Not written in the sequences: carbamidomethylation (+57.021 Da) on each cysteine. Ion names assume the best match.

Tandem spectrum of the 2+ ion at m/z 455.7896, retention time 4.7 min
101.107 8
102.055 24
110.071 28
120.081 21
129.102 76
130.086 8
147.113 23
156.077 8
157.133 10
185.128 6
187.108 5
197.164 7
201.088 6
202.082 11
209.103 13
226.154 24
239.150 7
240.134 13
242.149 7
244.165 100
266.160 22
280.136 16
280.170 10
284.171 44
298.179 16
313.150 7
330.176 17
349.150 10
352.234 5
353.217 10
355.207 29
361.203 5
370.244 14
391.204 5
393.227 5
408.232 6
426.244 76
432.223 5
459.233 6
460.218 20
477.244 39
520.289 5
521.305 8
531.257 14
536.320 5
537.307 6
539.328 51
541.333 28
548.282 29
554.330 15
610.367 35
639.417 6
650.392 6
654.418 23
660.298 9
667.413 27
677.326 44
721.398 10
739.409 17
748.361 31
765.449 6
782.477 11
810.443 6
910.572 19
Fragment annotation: 147.113 is y(1); 244.165 is y(2); 541.333 is y(5); 654.418 is y(6); 782.477 is y(7); 370.244 is b(3); 554.330 is b(5); 667.413 is b(6); 129.102 is y(1)-H2O; 130.086 is y(1)-NH3; 226.154 is y(2)-H2O; 765.449 is y(7)-NH3; 239.150 is b(2)-H2O; 240.134 is b(2)-NH3; 352.234 is b(3)-H2O; 353.217 is b(3)-NH3; 536.320 is b(5)-H2O; 537.307 is b(5)-NH3; 650.392 is b(6)-NH3; 101.107 is a(1); 639.417 is a(6); 910.572 is precursor; 298.179 is int LPS
Call: KQLPSIPK, probability 99%
PTMs: none; Explained intensity: 39%; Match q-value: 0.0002; Measured neutral mass: 909.565 Da; Order not shown by the fragments: P4-S5

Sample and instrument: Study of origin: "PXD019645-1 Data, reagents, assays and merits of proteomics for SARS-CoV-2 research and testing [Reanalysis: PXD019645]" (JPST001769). Peptides were generated by digestion with trypsin. Analysis was carried out on Orbitrap Fusion Lumos.